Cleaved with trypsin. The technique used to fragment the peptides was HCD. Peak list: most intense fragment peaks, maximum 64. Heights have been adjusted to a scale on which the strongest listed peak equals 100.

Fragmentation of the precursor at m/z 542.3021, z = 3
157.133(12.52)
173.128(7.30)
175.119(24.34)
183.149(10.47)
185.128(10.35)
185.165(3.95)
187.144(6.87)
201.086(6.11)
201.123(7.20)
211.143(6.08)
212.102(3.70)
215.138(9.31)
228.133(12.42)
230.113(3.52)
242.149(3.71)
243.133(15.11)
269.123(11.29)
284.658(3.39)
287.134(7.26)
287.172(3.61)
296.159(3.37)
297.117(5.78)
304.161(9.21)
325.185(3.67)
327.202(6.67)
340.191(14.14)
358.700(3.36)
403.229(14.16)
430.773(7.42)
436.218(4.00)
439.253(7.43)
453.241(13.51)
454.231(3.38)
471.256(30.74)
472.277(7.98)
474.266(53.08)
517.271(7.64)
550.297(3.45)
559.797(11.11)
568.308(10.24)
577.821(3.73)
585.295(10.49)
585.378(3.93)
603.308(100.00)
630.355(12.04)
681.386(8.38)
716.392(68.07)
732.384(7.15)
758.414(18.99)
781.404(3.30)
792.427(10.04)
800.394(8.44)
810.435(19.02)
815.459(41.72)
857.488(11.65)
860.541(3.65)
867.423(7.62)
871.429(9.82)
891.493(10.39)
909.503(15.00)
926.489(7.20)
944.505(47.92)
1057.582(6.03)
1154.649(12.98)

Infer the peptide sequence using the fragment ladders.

From precursor m/z 542.3021 and charge 3+, the neutral mass comes to 1623.884 Da.

Here is the y series, read from the C-terminus and starting from water plus a proton (19.018):
y1 175.119: +156.101 = R
y2 304.161: +129.042 = maybe E
y3 403.229: +99.068 = V
y4 474.266: +71.037 = A
y5 603.308: +129.042 = E
y6 716.392: +113.084 = L/I
y7 815.459: +99.067 = V
y8 944.505: +129.046 = E
y9 1057.582: +113.077 = L/I
y10 1154.649: +97.067 = P
Intact peptide (MH+) less the final y ion: 470.24 = a stretch of undetermined residues

b ions: N-terminus first, starting mass one proton (1.007):
b2 185.128: +184.121 = tentatively A + L/I, order unknown
b3 242.149: +57.021 = G
b5 471.256: +229.107 = tentatively Q + T, order unknown
b6 568.308: +97.052 = P
b7 681.386: +113.078 = L/I
b8 810.435: +129.049 = E
b9 909.503: +99.068 = V

The steps fix [gap 184.121]G[gap 229.107]PLEVLEAV[gap 129.042]R, where a mass stands for residues that they leave open. Each L may be isoleucine.

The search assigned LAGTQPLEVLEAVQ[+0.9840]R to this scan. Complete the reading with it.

184.121 Da is LA, whose residues add up to 184.121.
229.107 Da is TQ, whose residues add up to 229.106.
129.042 Da is Q[+0.9840], whose residues add up to 129.043.
Its calculated mass is 1623.883 Da, and the precursor gives 1623.884.

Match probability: 99%
Peak labels: 175.119 (y1), 304.161 (y2), 403.229 (y3), 474.266 (y4), 603.308 (y5), 716.392 (y6), 358.700 (y6(2+)), 815.459 (y7), 944.505 (y8), 1057.582 (y9), 1154.649 (y10), 577.821 (y10(2+)), 185.128 (b2), 242.149 (b3), 471.256 (b5), 568.308 (b6), 681.386 (b7), 810.435 (b8), 909.503 (b9), 287.134 (y2-17), 585.295 (y5-18), 926.489 (y8-18), 325.185 (b4-18), 453.241 (b5-18), 454.231 (b5-17), 550.297 (b6-18), 792.427 (b8-18), 891.493 (b9-18), 157.133 (a2), 183.149 (internal PL-28), 201.086 (internal EA), 211.143 (internal PL), 212.102 (internal TQ-18), 215.138 (internal LE-28), 230.113 (internal TQ), 243.133 (internal LE), 439.253 (internal PLEV)